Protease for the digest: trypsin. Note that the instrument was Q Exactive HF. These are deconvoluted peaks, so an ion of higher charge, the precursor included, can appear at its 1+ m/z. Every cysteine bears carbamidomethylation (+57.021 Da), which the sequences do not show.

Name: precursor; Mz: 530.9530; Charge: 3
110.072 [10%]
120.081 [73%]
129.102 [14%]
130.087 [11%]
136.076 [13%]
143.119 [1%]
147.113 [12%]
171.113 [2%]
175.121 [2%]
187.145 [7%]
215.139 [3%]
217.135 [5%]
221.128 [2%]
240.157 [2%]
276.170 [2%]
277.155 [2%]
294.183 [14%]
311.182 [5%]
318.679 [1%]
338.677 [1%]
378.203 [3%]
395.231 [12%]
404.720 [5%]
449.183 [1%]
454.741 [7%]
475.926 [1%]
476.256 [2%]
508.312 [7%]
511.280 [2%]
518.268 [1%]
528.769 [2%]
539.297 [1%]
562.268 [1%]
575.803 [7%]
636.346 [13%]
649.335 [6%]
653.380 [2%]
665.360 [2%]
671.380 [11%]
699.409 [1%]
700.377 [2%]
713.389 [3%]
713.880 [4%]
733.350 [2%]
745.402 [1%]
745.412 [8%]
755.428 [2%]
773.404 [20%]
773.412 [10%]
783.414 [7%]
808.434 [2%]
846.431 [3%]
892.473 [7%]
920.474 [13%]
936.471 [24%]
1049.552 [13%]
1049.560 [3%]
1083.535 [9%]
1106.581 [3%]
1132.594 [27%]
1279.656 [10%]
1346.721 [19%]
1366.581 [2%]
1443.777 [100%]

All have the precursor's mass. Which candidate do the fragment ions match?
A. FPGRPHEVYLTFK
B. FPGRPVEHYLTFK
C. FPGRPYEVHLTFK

(B)
b and y ions with a match: 10 for A, 13 for B and 8 for C.

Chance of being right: 0.99
Assigned peaks: 1443.78 is y12; 120.08 is immonium F; 1346.72 is y11; 129.10 is y1-H2O; 294.18 is y2; 636.35 is y10-H2O++; 136.08 is immonium Y; 920.47 is b8; 147.11 is y1; 395.23 is y3; 130.09 is y1-NH3; 671.38 is y5; 110.07 is immonium H; 1279.66 is b11-H2O; 1083.54 is b9; 187.15 is internal LT-CO; 892.47 is a8; 508.31 is y4; 783.41 is b7; 649.34 is b11++; 404.72 is y6++; 217.14 is a2; 311.18 is internal PGR; 378.20 is y3-NH3; 713.39 is y12-H2O++; 215.14 is internal LT; 277.16 is y2-NH3; 276.17 is y2-H2O; 665.36 is y11-NH3++; 808.43 is y6; 318.68 is b6-H2O++